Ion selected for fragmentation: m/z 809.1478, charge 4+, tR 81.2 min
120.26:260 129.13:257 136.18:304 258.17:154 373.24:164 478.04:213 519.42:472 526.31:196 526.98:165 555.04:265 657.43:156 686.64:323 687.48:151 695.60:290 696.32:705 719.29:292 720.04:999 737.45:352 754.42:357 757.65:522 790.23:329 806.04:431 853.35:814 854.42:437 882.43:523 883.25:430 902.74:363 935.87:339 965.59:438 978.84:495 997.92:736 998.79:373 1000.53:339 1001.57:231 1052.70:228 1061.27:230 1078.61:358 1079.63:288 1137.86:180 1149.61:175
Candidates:
* DRFDGYVFLDNKGQEYHAIVEFAPFQK | almost certain
Modifications: none; Molecular formula: C151H213N37O43; Precursor error: +0.1 ppm; Cleavages seen: 8 of 26; Protein match: UPF3 regulator of nonsense transcripts homolog B (yeast) (Upf3b, Q3ULL6); Location: 112-138; Taxon: Mus musculus; Measured neutral mass: 3232.562 Da
Identified fragments: imm(F) = 120.26; y1-H2O = 129.13; imm(Y) = 136.18; y2-NH3 = 258.17; y4 = 519.42; y13 3+ = 526.98; y6 = 737.45; b6 = 754.42; y13 2+ or b20 3+ = 790.23; y15 2+ or b22 3+ = 882.43; y8 = 965.59; b8 = 1000.53; b8 iso1 = 1001.57; y18 2+ = 1061.27; y9 or b18 2+ = 1078.61; y10 = 1149.61

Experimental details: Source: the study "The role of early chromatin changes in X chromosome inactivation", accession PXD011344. Sample species: Mus musculus. Conditions of this sample: strain: TX1072 female embryonic stem cell line or derived clone; material: embryonic stem cell nuclear extract; extract: anti-FLAG immunoprecipitation, on-bead digest. Digestion of the proteins employed trypsin. Spectra were acquired by HCD fragmentation; the instrument was Orbitrap Fusion. Fragment tolerance: 0.5 m/z.